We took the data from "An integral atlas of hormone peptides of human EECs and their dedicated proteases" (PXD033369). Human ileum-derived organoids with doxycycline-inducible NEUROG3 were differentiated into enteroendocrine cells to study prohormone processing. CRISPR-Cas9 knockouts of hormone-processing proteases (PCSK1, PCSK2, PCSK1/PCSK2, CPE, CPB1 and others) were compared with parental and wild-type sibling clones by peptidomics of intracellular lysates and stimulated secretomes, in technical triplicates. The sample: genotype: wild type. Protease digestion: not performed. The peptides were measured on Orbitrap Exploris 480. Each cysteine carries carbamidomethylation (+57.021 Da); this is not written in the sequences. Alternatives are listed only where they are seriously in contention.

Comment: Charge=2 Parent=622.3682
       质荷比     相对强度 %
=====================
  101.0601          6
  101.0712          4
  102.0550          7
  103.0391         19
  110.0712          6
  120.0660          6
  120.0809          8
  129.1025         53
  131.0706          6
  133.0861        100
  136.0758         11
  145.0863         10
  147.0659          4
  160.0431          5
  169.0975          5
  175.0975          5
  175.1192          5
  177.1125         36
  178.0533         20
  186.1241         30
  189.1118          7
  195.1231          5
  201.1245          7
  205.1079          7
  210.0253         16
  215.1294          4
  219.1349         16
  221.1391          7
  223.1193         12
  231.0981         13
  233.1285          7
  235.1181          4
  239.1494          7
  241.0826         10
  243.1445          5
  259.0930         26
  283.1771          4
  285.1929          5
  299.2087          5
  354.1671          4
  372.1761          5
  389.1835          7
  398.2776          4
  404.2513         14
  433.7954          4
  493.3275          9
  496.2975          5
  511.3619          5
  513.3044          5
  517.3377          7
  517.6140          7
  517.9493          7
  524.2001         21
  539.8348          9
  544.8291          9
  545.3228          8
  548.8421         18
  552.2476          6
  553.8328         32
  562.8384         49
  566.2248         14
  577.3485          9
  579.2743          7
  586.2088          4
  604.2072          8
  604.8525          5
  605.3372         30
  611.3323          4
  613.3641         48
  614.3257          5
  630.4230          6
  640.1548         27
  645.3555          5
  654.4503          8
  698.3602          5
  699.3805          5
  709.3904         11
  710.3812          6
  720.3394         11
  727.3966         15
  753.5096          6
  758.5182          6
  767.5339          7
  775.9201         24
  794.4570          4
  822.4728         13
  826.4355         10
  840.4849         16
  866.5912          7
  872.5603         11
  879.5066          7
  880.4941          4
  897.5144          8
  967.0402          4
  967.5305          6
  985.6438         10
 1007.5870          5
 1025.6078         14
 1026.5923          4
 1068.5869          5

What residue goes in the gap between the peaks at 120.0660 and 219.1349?
Observed 99.0689, residue mass 99.0684, matched to valine (V).

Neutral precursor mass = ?
1242.722 Da [(m/z − 1.00728) × 2].

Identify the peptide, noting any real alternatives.
EELNKLLGKVT
Match confidence: 0.99
Not ruled out: none found

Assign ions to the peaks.
102.0550 a1
120.0660 y1
201.1245 y2-H2O
219.1349 y2
231.0981 a2
241.0826 b2-H2O
259.0930 b2
285.1929 GKV internal
299.2087 LGK internal
354.1671 b3-H2O
372.1761 b3
398.2776 LGKV internal
404.2513 y4
493.3275 y9++
513.3044 b9++
517.3377 y5
548.8421 y10-H2O++
553.8328 b10-H2O++
562.8384 b10++
613.3641 precursor-H2O++
614.3257 b5
630.4230 y6
709.3904 b6-H2O
710.3812 b6-NH3
727.3966 b6
758.5182 y7
822.4728 b7-H2O
840.4849 b7
872.5603 y8
879.5066 b8-H2O
880.4941 b8-NH3
897.5144 b8
985.6438 y9
1007.5870 b9-H2O
1025.6078 b9

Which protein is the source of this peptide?
Histone H2A type 1-D (H2AC7, P20671), residues 92 to 102; it is shared, with other genes numbering 6.